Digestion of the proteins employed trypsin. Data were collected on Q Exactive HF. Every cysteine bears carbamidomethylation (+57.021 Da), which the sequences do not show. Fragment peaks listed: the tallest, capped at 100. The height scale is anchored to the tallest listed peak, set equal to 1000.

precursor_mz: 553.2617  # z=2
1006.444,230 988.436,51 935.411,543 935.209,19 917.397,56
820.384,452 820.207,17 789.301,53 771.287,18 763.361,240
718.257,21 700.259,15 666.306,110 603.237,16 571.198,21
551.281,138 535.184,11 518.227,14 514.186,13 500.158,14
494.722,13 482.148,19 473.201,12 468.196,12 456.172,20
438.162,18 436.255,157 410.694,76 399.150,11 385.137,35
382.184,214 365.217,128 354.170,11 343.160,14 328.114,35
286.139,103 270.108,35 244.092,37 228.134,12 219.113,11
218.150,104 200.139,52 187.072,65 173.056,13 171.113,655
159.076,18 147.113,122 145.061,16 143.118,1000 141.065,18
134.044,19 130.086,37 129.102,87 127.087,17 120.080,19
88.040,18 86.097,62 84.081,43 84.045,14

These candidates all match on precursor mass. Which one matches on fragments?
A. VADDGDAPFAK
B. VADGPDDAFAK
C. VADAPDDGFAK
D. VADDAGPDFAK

B - VADGPDDAFAK.

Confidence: very high
Assigned peaks: 84.081 immonium K-NH3, 88.040 immonium D, 120.080 immonium F, 129.102 y1-H2O, 130.086 y1-NH3, 143.118 a2, 145.061 internal DG-CO, 147.113 y1, 159.076 internal AD-CO, 171.113 b2, 173.056 internal DG, 187.072 internal AD, 200.139 y2-H2O, 218.150 y2, 219.113 internal AF, 244.092 internal ADG, 270.108 internal DGP, 286.139 b3, 328.114 internal PDD, 343.160 b4, 365.217 y3, 382.184 y7++, 385.137 internal DGPD, 399.150 internal PDDA, 410.694 y8++, 436.255 y4, 494.722 y10-H2O++, 551.281 y5, 666.306 y6, 763.361 y7, 820.384 y8, 917.397 y9-H2O, 935.411 y9, 988.436 y10-H2O, 1006.444 y10